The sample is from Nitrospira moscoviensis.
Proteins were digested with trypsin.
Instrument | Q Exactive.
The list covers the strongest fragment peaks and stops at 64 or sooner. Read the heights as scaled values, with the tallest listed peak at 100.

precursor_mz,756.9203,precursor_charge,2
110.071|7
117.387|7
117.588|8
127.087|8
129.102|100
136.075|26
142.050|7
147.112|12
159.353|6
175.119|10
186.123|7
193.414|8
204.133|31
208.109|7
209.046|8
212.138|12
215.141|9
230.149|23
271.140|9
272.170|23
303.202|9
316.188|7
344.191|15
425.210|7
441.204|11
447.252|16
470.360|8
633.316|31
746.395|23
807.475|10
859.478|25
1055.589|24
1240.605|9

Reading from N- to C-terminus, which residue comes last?
It is lysine (K).

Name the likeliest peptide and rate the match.
TKNNPVLIGESGVGK
Probability correct: 0.99
Also possible: none close

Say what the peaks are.
129.102 is y1-H2O | 147.112 is y1 | 186.123 is y2-H2O | 204.133 is y2 | 212.138 is b2-H2O | 230.149 is b2 | 303.202 is y3 | 344.191 is b3 | 425.210 is internal NNPV | 441.204 is b4-NH3 | 447.252 is y5 | 633.316 is y7 | 746.395 is y8 | 859.478 is y9 | 1055.589 is y11

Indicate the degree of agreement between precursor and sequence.
The computed m/z is 756.9227; the error is therefore -3.1 ppm.

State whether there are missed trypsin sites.
Cleavage did not occur after K2; the total is 1.